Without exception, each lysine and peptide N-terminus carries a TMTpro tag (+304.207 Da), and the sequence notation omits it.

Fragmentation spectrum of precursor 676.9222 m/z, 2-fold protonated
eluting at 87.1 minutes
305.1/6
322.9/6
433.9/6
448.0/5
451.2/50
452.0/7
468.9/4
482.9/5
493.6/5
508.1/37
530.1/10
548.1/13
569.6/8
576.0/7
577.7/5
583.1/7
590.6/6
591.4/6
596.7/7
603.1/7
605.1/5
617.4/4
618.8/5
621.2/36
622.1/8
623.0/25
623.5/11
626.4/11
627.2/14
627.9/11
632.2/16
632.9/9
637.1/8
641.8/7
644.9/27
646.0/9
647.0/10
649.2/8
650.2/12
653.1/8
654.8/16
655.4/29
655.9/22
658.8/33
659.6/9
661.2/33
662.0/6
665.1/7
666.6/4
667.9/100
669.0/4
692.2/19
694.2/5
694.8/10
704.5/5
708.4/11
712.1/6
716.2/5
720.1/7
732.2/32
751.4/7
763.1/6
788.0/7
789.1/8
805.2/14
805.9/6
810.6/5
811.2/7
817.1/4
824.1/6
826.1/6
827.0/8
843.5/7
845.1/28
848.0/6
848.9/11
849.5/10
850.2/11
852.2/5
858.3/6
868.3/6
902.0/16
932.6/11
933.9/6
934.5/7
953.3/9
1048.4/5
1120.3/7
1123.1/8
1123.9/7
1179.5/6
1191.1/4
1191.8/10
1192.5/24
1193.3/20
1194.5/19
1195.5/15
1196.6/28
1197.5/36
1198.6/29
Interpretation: NELAIGK
Reliability: 55%
Also possible: ENIAIGK, 40%
More than one peptide fits the precursor and some of the fragments.
Observed mass: 1351.830 Da
Peak assignments for the leading candidate:
ion	m/z
y1	451.2
y1 isotope	452.0
y2	508.1
b2-H2O	530.1
b2	548.1
y3	621.2
y3 isotope	622.1
b3	661.2
p-H2O++	667.9
y4	692.2
b4	732.2
y5	805.2
b5	845.1

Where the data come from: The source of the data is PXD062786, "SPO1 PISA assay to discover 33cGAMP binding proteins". The material is from Bacillus phage SPO1. Sample conditions: material: phage-infected cell lysate; extract: soluble protein after heat treatment (PISA); multiplexed conditions: buffer control, 3′3′-cGAMP 200 µM, 3′3′-cGG 200 µM; heat gradient 48–58 °C. The protease here was trypsin. For these measurements the instrument was Orbitrap Eclipse and fragmentation was done by CID. The fragment scans are low resolution (about ±0.5 m/z).